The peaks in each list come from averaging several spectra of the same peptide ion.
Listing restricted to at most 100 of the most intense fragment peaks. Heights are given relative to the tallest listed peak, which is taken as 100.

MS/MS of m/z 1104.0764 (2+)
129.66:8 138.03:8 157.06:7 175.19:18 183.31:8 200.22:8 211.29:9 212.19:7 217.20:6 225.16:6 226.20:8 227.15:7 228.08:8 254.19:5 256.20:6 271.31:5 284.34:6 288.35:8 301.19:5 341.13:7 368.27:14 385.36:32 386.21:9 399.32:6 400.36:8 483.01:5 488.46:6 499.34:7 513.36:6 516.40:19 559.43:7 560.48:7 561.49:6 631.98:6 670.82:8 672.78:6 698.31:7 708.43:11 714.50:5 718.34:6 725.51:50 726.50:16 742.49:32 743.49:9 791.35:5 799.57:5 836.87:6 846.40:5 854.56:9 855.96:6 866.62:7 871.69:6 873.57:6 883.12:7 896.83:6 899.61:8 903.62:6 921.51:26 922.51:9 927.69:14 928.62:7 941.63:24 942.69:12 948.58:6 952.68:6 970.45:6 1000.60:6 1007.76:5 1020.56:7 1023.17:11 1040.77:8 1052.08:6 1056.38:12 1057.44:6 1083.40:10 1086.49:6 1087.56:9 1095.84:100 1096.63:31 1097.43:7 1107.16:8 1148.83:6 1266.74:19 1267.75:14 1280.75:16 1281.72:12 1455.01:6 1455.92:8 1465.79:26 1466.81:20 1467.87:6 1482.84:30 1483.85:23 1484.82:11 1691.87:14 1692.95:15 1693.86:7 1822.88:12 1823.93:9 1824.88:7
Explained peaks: 175.19 (y1 +R) | 288.35 (y2 +L) | 385.36 (y3 +P) | 725.51 (y6 +PNE) | 854.56 (y7 +E) | 941.63 (y8 +S) | 1280.75 (y11 +PLE) | 1465.79 (y13 +GQ) | 1691.87 (y15 +PE) | 516.40 (b4) | 742.49 (b6 +PE) | 799.57 (b7 +G) | 927.69 (b8 +Q) | 1266.74 (b11 +PLE) | 1482.84 (b13 +SE) | 1822.88 (b16 +PNE) | 271.31 (y2-17) | 368.27 (y3-17) | 708.43 (y6-17) | 399.32 (b3-18) | 400.36 (b3-17) | 499.34 (b4-17) | 488.46 (a4) | 714.50 (a6) | 899.61 (a8) | 386.21 (y3 M+1) | 726.50 (y6 M+1) | 743.49 (b6 M+1) | 928.62 (b8 M+1) | 942.69 (y8 M+1) | 1267.75 (b11 M+1) | 1281.72 (y11 M+1) | 1466.81 (y13 M+1) | 1483.85 (b13 M+1) | 1692.95 (y15 M+1) | 1823.93 (b16 M+1)
Rank 1: RIFVPEGQPLESEPNEPLR
Conf.: 99%
Mods: none; Chemical formula: C98H155N27O31; Matched intensity: 48%; Residues whose order the peaks leave open: R1-V4, P5-E6, P9-E11, P14-E16

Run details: The biological source of the sample is Zea mays. Ion dissociation was performed by HCD. Fragments were measured at unit resolution, so match them within 0.5 m/z.